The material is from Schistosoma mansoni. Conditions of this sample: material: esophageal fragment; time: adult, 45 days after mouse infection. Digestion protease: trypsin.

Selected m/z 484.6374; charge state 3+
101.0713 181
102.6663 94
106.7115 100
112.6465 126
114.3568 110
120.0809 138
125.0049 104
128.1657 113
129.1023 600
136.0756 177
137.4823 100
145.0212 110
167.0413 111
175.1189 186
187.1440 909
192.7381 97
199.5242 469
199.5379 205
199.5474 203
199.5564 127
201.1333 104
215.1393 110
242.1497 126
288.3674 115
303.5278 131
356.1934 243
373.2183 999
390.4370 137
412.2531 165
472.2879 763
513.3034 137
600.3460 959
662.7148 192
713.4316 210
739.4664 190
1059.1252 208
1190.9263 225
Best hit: TLAGLLGLIQVPTR
Assignment confidence: good
Modifications: none
Mass error: +2.2 ppm
Intensity explained: 54%
Cleavages seen: 6 of 13
Observed mass: 1450.890 Da
Order not fixed by the main ion series: T1-L2, A3-L8, P12-T13
Identified fragments:
- y1, 175.1189
- y3, 373.2183
- y4, 472.2879
- y5, 600.3460
- y6, 713.4316
- b2, 215.1393
- b8, 739.4664
- y3-NH3, 356.1934
- a2, 187.1440
- IQ internal, 242.1497
- GLIQ internal, 412.2531
- Imm-Q, 101.0713